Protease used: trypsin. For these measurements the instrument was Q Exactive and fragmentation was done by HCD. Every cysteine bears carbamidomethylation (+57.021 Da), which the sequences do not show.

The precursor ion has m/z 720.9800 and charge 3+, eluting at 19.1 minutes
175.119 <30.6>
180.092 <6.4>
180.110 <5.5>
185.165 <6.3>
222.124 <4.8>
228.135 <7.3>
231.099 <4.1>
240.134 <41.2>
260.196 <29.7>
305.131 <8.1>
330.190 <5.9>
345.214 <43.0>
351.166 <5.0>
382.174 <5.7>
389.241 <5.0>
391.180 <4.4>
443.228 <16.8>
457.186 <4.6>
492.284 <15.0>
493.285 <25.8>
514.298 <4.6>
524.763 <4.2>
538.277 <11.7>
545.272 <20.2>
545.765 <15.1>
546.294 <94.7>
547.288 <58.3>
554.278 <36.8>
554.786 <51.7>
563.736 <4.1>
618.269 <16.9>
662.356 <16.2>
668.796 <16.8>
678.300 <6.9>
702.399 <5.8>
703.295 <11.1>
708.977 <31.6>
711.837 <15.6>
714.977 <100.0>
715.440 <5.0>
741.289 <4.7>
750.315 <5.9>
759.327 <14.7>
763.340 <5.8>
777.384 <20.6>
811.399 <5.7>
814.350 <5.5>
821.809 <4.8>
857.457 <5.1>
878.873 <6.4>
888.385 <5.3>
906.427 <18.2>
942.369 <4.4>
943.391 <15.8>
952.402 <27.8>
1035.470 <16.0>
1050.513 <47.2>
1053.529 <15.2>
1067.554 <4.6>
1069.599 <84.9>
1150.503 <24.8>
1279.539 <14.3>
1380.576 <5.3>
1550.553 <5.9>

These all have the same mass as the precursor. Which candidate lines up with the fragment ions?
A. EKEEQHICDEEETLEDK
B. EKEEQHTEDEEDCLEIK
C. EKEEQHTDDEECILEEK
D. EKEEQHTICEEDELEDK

B, which is EKEEQHTEDEEDCLEIK.

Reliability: confident, 99%
Labelled peaks:
- 260.196: y2
- 389.241: y3
- 662.356: y5
- 777.384: y6
- 906.427: y7
- 1035.470: y8
- 1150.503: y9
- 1279.539: y10
- 1380.576: y11
- 759.327: y12++
- 952.402: y15++
- 391.180: b6++
- 563.736: b9++
- 750.315: y12-H2O++
- 814.350: y13-H2O++
- 878.873: y14-H2O++
- 943.391: y15-H2O++
- 240.134: b2-H2O
- 763.340: b6-H2O
- 382.174: b6-H2O++
- 741.289: b12-H2O++
- 942.369: b15-H2O++
- 714.977: parent-H2O+++